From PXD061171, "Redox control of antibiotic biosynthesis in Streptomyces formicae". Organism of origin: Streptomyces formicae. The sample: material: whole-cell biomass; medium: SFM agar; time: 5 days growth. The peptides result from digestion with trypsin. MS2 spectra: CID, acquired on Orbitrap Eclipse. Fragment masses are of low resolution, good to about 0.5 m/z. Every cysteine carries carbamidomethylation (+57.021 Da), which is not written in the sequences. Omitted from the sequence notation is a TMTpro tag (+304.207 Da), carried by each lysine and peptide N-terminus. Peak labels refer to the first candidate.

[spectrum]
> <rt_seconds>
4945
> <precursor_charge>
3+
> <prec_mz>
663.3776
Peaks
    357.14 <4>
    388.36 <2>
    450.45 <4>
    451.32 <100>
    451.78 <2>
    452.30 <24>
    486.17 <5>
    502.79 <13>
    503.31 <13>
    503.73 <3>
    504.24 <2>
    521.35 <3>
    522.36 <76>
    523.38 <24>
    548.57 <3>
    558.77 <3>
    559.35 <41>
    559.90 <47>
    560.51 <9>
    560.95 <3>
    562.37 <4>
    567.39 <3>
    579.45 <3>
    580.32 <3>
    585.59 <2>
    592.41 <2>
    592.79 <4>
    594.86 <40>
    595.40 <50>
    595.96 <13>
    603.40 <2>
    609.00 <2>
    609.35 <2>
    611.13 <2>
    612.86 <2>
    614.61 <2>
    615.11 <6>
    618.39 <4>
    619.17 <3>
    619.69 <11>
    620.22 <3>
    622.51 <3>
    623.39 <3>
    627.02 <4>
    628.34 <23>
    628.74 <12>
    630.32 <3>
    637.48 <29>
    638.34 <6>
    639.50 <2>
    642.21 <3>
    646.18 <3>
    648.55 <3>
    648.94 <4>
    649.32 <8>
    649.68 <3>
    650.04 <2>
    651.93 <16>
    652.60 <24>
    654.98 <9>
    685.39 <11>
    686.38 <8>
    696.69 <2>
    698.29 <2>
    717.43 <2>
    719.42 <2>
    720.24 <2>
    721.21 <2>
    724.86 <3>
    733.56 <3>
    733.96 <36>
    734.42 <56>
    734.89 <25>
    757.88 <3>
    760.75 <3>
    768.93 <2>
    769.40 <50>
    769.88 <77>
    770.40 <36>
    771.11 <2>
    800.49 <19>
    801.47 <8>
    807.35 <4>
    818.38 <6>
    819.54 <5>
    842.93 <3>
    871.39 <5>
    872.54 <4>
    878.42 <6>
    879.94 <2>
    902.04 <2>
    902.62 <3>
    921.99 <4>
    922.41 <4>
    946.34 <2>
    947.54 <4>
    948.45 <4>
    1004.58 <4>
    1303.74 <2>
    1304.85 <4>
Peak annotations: 451.32 -> y1 +K, 522.36 -> y2 +A, 685.39 -> y3 +Y, 800.49 -> y4 +D, 871.39 -> y5 +A, 521.35 -> y7 2+ +GL, 618.39 -> b3 +DVV, 719.42 -> b4 +T, 818.38 -> b5 +V, 947.54 -> b6 +E, 1004.58 -> b7 +G, 502.79 -> b7 2+, 559.35 -> b8 2+ +L, 594.86 -> b9 2+ +A, 1303.74 -> b10 +D, 652.60 -> b10 2+, 733.96 -> b11 2+ +Y, 769.88 -> b12 2+ +A, 523.38 -> y2 isotope, 801.47 -> y4 isotope
Interpretation: DVVTVEGLADYAK
Probability correct: 99%
Runners-up: none in contention
PTMs: only the fixed ones | Elemental formula: C77[13C]14H148N16[15N]4O28 | Precursor error: -0.7 ppm | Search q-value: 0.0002 | Order not fixed by the main ion series: D1-V3